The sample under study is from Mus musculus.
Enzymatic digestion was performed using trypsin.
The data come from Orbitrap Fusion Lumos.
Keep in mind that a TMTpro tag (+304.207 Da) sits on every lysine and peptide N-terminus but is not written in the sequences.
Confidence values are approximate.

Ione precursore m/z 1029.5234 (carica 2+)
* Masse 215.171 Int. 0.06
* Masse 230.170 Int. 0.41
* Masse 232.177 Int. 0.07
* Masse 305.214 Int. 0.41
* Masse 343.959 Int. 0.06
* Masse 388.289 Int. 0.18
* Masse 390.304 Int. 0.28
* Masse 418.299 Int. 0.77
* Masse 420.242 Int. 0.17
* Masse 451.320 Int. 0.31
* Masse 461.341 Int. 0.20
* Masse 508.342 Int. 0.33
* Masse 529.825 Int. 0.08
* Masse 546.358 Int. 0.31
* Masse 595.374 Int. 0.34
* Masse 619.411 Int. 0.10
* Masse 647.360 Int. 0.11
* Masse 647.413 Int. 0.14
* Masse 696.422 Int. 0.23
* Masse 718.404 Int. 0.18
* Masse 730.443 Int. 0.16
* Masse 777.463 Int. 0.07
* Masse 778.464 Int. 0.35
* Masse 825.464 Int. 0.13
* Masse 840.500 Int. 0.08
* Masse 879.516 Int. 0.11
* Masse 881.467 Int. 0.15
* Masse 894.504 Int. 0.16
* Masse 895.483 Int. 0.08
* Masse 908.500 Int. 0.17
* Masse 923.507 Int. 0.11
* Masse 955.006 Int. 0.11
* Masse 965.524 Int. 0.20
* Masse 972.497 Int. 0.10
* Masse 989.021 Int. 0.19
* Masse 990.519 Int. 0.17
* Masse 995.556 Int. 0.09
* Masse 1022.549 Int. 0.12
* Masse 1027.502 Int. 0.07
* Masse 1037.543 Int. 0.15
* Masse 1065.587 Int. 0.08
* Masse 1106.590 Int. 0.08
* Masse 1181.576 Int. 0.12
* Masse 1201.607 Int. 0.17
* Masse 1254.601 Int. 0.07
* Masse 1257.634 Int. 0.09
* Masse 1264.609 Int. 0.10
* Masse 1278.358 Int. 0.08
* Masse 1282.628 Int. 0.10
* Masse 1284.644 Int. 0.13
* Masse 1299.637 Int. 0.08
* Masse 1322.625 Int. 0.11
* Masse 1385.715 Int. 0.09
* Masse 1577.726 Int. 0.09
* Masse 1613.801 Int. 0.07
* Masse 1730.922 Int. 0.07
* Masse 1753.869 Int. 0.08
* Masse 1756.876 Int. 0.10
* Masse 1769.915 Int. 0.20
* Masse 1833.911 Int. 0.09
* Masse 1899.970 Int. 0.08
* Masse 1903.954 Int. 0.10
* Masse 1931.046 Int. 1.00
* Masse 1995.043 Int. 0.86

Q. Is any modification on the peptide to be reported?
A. The answer is yes: oxidation on M4 and oxidation on M7.

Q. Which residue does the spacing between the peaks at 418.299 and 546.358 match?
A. Gap of 128.059 observed, consistent with residue mass 128.059 for glutamine (Q).

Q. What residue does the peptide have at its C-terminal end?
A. Lysine, symbol K.

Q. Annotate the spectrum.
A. [(451.32, "y1"), (508.34, "y2"), (595.37, "y3"), (696.42, "y4"), (825.46, "y5"), (972.50, "y6"), (1264.61, "y8"), (418.30, "b1"), (546.36, "b2"), (908.50, "y6-CH4SO"), (1037.54, "y7-CH4SO"), (730.44, "b4-CH4SO"), (1022.55, "b6-CH4SO"), (390.30, "a1"), (619.41, "a3"), (305.21, "tag ion")]

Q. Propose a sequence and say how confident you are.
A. LQTM[Oxidation]YEM[Oxidation]ETSGK - high